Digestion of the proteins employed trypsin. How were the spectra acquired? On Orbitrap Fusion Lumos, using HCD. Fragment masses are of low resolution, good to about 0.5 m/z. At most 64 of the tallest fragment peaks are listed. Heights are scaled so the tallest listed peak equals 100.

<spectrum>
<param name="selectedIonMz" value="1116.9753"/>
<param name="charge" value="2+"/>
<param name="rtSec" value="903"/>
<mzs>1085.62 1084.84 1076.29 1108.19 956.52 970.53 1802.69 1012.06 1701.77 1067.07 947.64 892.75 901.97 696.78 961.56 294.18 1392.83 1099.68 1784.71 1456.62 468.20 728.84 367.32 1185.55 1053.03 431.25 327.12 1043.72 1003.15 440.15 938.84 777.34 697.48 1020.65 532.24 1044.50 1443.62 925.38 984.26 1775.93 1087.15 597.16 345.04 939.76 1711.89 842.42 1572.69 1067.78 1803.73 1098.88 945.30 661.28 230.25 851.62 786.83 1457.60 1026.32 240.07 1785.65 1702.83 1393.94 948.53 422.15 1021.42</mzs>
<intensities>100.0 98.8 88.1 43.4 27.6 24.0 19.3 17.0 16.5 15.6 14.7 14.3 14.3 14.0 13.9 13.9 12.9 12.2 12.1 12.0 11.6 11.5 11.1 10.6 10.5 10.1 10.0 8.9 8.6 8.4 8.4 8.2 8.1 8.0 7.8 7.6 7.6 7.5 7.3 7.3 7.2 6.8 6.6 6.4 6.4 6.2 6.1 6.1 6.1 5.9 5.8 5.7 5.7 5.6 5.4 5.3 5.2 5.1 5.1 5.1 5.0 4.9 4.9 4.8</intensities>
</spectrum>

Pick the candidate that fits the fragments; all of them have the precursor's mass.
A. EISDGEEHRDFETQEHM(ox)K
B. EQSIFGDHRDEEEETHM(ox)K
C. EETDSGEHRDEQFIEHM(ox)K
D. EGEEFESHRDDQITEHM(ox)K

Choice B (EQSIFGDHRDEEEETHM(ox)K). Count of matched b and y ions: 7 for A, 20 for B, 8 for C and 10 for D.

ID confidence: firm, 99%
Annotated peaks: {"230.25": "a2", "240.07": "b2-H2O", "294.18": "y2", "327.12": "b3-H2O", "345.04": "b3", "431.25": "y3", "440.15": "b4-H2O", "532.24": "y4", "661.28": "y5", "728.84": "y11^2", "777.34": "b7", "901.97": "b15^2", "961.56": "b16-H2O^2", "970.53": "b16^2", "1108.19": "precursor-H2O^2", "1185.55": "b10", "1443.62": "b12", "1456.62": "y11", "1457.60": "y11+i", "1572.69": "b13", "1701.77": "b14", "1702.83": "b14+i", "1784.71": "b15-H2O", "1802.69": "b15", "1803.73": "b15+i"}